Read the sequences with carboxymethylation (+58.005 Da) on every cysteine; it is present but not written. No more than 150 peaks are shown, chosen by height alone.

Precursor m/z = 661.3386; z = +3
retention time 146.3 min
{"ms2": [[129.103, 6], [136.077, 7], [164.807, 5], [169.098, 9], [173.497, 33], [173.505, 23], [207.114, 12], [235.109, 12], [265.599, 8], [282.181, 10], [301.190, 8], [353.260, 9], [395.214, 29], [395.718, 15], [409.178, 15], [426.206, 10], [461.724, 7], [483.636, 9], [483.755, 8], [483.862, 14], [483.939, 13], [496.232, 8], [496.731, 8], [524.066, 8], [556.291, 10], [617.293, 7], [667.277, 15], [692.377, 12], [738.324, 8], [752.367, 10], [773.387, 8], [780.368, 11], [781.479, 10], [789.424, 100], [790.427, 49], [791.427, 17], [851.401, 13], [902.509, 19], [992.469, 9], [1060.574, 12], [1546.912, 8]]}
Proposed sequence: YAICSALAASALPALVM[Oxidation]S[Formyl]K
Estimated confidence: strong, 90%
Matched intensity: 62%
Bond coverage: 9 of 18
Protein match: Large ribosomal subunit protein uL4 (RPL4, P36578)
Location: 122-140
Stretches of unproven order: Y1-A2, I3-A6, S10-A11, A14-V16, M17-K19
Fragment annotation:
ion	m/z
y7	789.42
y7 13C	790.43
y7(2+)	395.21
y8	902.51
y7 13C2	791.43
b6	667.28
y7(2+) 13C	395.72
y3	409.18
b8	851.40
a2	207.11
b2	235.11
y6	692.38
y10	1060.57
b7	780.37
int(ALP)	282.18
a7	752.37
int(PA)	169.10
Imm-Y	136.08
y1-H2O	129.10

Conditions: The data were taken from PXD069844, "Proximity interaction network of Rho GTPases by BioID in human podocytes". The biological material was derived from Homo sapiens. Sample details: material: immortalized podocytes, streptavidin pulldown; treatment: BioID bait Cdc42; genotype: wild type. The peptides come from proteins digested with trypsin. The peptides were measured on Orbitrap Fusion.